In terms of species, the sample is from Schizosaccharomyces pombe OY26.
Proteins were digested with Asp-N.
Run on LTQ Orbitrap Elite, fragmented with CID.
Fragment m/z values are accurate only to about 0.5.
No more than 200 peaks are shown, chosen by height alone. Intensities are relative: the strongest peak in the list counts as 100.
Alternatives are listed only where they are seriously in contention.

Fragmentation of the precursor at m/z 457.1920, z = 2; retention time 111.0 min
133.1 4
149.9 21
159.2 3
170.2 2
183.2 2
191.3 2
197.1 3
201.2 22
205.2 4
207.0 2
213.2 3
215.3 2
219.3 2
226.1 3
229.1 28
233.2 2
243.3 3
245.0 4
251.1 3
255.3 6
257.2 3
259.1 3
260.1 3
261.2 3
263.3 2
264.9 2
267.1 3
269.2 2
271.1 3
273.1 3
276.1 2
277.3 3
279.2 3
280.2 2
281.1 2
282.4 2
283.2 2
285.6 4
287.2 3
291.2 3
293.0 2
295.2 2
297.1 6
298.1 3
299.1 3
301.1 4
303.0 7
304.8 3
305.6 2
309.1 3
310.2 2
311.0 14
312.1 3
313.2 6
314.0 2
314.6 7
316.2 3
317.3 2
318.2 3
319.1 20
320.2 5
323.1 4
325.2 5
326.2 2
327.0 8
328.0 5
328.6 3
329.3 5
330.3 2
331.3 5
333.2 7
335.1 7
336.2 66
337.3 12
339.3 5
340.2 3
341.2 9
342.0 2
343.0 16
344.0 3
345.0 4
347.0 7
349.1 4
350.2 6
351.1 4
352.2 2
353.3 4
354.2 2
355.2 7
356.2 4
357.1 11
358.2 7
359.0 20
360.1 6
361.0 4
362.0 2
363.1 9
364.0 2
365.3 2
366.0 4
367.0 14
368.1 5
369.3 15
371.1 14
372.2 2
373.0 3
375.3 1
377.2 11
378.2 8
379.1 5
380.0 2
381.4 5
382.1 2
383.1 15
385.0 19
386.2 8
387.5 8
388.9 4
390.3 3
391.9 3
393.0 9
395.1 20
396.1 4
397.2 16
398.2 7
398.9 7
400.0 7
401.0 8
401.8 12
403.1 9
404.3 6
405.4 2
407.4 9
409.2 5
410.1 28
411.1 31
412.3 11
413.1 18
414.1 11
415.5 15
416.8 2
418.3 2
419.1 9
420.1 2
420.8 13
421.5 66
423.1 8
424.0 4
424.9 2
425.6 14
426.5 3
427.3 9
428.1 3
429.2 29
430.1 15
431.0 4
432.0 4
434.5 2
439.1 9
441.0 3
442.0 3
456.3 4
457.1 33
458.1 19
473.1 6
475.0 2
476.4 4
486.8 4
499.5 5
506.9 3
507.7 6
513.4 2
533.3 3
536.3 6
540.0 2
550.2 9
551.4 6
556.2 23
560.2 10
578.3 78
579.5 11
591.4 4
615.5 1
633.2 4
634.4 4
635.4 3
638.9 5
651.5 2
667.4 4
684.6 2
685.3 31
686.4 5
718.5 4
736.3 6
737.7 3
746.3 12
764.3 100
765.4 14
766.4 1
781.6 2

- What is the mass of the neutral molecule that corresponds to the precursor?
  Taking the proton mass 1.00728 off the m/z and then multiplying by 2 gives 912.369 Da.

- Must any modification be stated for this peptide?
  The answer is no.

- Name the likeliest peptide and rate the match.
  DLEGYWM
Certainty: secure

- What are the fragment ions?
  149.9 [y1 +M] | 336.2 [y2 +W] | 556.2 [y4 +GY] | 685.3 [y5 +E] | 229.1 [b2 +DL] | 578.3 [b5 +EGY] | 764.3 [b6 +W] | 397.2 [b4-18] | 560.2 [b5-18] | 746.3 [b6-18] | 201.2 [a2] | 686.4 [y5+i] | 765.4 [b6+i]

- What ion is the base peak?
  Peak at m/z 764.3, assigned b6: the first 6 residues (DLEGYW), charge 1+.

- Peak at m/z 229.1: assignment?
  The ion observed at m/z 229.1 is b2. It represents the first 2 residues (DL), charge 1+.

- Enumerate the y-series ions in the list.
  y1, y2, y4 and y5.